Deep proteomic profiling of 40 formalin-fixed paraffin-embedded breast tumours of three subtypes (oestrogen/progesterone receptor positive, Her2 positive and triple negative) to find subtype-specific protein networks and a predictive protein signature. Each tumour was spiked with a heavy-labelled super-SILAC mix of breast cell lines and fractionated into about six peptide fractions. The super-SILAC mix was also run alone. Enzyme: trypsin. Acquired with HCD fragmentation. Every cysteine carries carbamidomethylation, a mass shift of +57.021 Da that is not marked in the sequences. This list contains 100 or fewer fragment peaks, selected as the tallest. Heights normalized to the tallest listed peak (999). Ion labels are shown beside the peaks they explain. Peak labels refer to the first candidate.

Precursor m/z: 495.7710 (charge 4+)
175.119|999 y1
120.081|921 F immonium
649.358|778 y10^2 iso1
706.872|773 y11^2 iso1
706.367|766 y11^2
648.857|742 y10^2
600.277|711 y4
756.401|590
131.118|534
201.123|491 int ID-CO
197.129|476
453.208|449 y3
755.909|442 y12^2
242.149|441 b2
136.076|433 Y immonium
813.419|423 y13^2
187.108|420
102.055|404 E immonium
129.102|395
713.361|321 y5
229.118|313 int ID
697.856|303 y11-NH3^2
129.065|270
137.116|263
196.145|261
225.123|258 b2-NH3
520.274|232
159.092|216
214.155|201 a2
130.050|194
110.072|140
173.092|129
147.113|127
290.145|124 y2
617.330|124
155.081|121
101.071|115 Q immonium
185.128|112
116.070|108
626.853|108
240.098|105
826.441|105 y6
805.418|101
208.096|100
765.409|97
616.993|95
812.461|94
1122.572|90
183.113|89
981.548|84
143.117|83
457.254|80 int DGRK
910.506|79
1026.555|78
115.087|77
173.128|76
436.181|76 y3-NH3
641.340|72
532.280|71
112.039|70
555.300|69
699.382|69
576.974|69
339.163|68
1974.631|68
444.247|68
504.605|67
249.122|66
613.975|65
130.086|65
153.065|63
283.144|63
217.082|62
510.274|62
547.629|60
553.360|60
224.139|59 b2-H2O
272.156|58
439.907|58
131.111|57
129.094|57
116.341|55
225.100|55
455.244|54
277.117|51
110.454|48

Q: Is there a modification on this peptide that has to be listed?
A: No modifications to list.

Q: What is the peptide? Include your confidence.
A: LQIDVDGRKEILFYDR
Certainty: firm
Also possible: none